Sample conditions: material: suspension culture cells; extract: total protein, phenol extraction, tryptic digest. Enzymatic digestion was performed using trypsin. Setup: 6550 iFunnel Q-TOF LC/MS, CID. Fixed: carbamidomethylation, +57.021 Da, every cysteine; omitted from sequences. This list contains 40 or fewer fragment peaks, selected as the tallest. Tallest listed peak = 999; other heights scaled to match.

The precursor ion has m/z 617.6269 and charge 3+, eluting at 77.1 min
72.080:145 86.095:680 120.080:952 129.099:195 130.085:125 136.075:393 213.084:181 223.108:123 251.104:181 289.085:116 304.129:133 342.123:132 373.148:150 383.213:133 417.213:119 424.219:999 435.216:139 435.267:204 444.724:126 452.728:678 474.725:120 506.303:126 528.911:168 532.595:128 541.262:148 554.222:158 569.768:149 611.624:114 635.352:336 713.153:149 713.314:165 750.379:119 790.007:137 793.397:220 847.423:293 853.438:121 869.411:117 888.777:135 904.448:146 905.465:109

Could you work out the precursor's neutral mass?
First m/z − 1.00728, then × 3: 1849.859 Da.

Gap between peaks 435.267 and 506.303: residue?
That is a gap of 71.036, so it matches alanine (A) (residue mass 71.037).

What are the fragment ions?
435.267 → y3 +FLR
506.303 → y4 +A
635.352 → y5 +E
750.379 → y6 +D
847.423 → y7 +P
424.219 → y7^2
904.448 → y8 +G
452.728 → y8^2
251.104 → b2 +YS
713.314 → b6
304.129 → b3-18
223.108 → a2
611.624 → precursor-18^3
213.084 → internal PD
86.095 → Imm-L/I
120.080 → Imm-F
136.075 → Imm-Y

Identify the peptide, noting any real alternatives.
YSAYLDSFGPDEAFLR
Confidence in the match: near certain, 99%

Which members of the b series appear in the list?
b2 and b6.

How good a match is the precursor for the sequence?
Calculated m/z 617.6247 implies an error of +3.6 ppm.

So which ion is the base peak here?
Identity of m/z 424.219: y7^2 - the last 7 residues (PDEAFLR), charge 2+.